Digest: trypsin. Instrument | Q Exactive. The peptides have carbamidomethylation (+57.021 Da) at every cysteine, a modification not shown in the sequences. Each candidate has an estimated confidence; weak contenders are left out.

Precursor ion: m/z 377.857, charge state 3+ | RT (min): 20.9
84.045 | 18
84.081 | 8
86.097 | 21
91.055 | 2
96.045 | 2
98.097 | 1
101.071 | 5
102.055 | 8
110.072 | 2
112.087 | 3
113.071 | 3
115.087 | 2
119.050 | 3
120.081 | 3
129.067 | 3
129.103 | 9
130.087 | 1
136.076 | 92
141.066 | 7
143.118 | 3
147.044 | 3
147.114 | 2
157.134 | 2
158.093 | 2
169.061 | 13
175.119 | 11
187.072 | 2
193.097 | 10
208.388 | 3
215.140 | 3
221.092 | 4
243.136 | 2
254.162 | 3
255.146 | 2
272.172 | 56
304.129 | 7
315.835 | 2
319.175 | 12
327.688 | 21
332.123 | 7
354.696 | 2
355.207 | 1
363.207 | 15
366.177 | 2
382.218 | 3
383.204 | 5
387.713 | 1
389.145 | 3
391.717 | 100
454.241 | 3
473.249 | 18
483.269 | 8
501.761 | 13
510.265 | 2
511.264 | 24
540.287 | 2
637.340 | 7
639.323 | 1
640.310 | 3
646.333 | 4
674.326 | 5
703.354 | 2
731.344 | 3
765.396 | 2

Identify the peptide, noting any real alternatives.
EGYGAPREPR
Match confidence: secure, 99%

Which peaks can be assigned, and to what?
175.119 → y1
272.172 → y2
327.688 → y5 2+
363.207 → y6 2+
391.717 → y7 2+
473.249 → y8 2+
315.835 → y8 3+
501.761 → y9 2+
187.072 → b2
731.344 → b7
366.177 → b7 2+
158.093 → y1-NH3
254.162 → y2-H2O
255.146 → y2-NH3
383.204 → y3-H2O
540.287 → y4-NH3
637.340 → y5-NH3
319.175 → y5-NH3 2+
354.696 → y6-NH3 2+
765.396 → y7-NH3
169.061 → b2-H2O
332.123 → b3-H2O
389.145 → b4-H2O
102.055 → a1
703.354 → a7
101.071 → internal-GA-CO
129.067 → internal-GA
193.097 → internal-GY-CO
221.092 → internal-GY
382.218 → internal-GAPR
454.241 → internal-APRE
84.045 → immonium E-H2O
112.087 → immonium R-NH3
136.076 → immonium Y